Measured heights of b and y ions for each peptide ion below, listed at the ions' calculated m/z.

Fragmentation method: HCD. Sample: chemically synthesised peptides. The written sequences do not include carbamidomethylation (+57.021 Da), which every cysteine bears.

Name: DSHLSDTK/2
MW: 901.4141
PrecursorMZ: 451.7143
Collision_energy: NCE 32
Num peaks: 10
147.113 35 y1
248.160 100 y2
340.125 42 b3
350.685 23 y6++
394.201 10 y7++
450.219 17 y4
453.209 48 b4
540.241 11 b5
563.304 26 y5
655.268 33 b6

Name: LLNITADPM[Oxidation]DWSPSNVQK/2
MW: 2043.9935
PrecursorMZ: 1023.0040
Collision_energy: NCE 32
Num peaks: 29
147.113 5 y1
227.175 32 b2
275.171 12 y2
341.218 100 b3
374.240 6 y3
454.302 13 b4
488.283 6 y4
555.350 10 b5
575.315 4 y5
626.387 4 b6
652.801 14 y11++
672.367 72 y6
710.314 1 y12++
741.414 8 b7
745.833 1 y13++
759.400 33 y7
796.357 1 y14++
945.479 18 y8
1060.506 7 y9
1100.529 1 b10
1207.541 2 y10
1286.609 4 b11
1304.594 47 y11
1373.641 1 b12
1419.621 11 y12
1490.658 10 y13
1591.706 11 y14
1704.790 1 y15
1818.833 1 y16

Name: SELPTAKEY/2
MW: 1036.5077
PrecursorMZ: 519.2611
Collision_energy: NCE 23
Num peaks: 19
182.081 6 y1
217.082 60 b2
306.155 1 y5++
311.124 1 y2
330.166 31 b3
354.682 21 y6++
411.224 26 y7++
427.219 1 b4
428.724 1 b8++
439.219 2 y3
475.745 1 y8++
510.256 6 y4
528.266 1 b5
599.304 1 b6
611.304 4 y5
708.356 100 y6
727.398 1 b7
821.440 18 y7
856.441 6 b8

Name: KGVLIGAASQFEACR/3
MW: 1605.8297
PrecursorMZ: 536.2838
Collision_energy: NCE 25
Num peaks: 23
175.119 11 y1
268.118 2 y4++
285.192 6 b3
320.213 10 b7++
335.150 12 y2
341.652 25 y5++
355.732 13 b8++
398.276 8 b4
399.248 20 b9++
405.682 8 y6++
406.187 48 y3
449.198 13 y7++
463.277 4 b10++
535.229 72 y4
568.382 12 b6
601.332 5 b12++
639.419 36 b7
682.298 100 y5
710.456 38 b8
797.488 16 b9
810.356 16 y6
897.388 8 y7
925.547 28 b10

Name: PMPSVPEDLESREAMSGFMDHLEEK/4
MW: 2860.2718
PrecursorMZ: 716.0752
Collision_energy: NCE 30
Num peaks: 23
147.113 10 y1
203.103 4 y3++
229.101 34 b2
276.155 7 y2
451.208 5 y7++
518.282 7 y4
596.769 5 y10++
655.341 15 y5
769.861 6 b14++
770.368 9 y6
784.016 79 y20+++
817.039 10 y21+++
835.382 4 b15++
878.400 56 y23+++
883.895 6 y15++
901.408 7 y7
948.417 7 y16++
1004.959 9 y17++
1062.472 16 y18++
1126.994 11 y19++
1175.520 100 y20++
1225.054 7 y21++
1268.570 9 y22++

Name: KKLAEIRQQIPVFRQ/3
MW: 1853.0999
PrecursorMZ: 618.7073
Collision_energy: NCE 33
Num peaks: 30
129.102 55 b2++
147.076 8 y1
257.197 12 b2
303.178 1 y2
323.687 4 y5++
370.281 5 b3
380.229 1 y6++
420.277 1 b7++
441.318 1 b4
450.246 2 y3
484.306 2 b8++
548.335 5 b9++
549.314 2 y4
570.361 5 b5
586.338 3 y9++
604.877 6 b10++
642.880 23 y10++
646.367 23 y5
653.404 1 b11++
683.445 1 b6
702.938 1 b12++
707.402 9 y11++
742.920 38 y12++
776.472 1 b13++
799.462 100 y13++
863.510 42 y14++
887.510 1 y7
1015.568 1 y8
1095.663 1 b9
1208.747 1 b10

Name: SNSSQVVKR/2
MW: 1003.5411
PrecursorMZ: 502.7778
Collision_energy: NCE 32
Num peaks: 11
175.119 68 y1
202.082 59 b2
289.114 14 b3
303.214 13 y2
358.724 12 y6++
402.282 26 y3
459.262 25 y8++
501.351 52 y4
629.409 42 y5
716.441 68 y6
803.473 100 y7

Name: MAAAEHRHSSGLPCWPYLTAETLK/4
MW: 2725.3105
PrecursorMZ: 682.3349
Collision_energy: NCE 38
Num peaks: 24
147.113 21 y1
203.085 14 b2
260.197 9 y2
274.122 14 b3
345.159 5 b4
361.245 13 y3
490.287 10 y4
496.230 6 b9++
518.290 13 y9++
539.746 7 b10++
561.324 12 y5
568.257 57 b11++
624.799 100 b12++
662.372 27 y6
673.325 15 b13++
753.340 33 b14++
767.362 8 b7
775.456 38 y7
846.380 7 b15++
904.421 7 b8
938.519 20 y8
1035.572 37 y9
1135.506 7 b11
1248.590 24 b12

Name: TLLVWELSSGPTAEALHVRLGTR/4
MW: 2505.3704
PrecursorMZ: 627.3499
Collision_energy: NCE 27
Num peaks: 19
175.119 10 y1
215.139 82 b2
328.223 38 b3
419.754 14 y7++
427.292 20 b4
474.272 35 y13+++
493.279 21 y14+++
511.815 18 y9++
522.290 15 y15+++
576.336 29 y10++
611.854 25 y11++
662.378 34 y12++
710.905 100 y13++
739.415 81 y14++
782.931 66 y15++
826.447 97 y16++
882.989 87 y17++
947.511 25 y18++
1040.550 20 y19++

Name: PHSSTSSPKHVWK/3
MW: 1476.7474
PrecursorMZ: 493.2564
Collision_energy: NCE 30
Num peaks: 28
147.113 35 y1
235.119 100 b2
285.163 5 y4++
322.151 5 b3
333.192 37 y2
397.737 20 y6++
409.183 2 b4
432.261 9 y3
441.253 2 y7++
484.769 2 y8++
510.231 2 b5
523.754 5 b10++
535.293 9 y9++
569.319 18 y4
573.289 22 b11++
578.809 12 y10++
597.263 5 b6
622.325 72 y11++
666.328 13 b12++
684.295 9 b7
690.855 38 y12++
697.414 6 y5
881.499 5 y7
909.442 4 b9
968.531 6 y8
1069.579 7 y9
1156.611 4 y10
1243.643 2 y11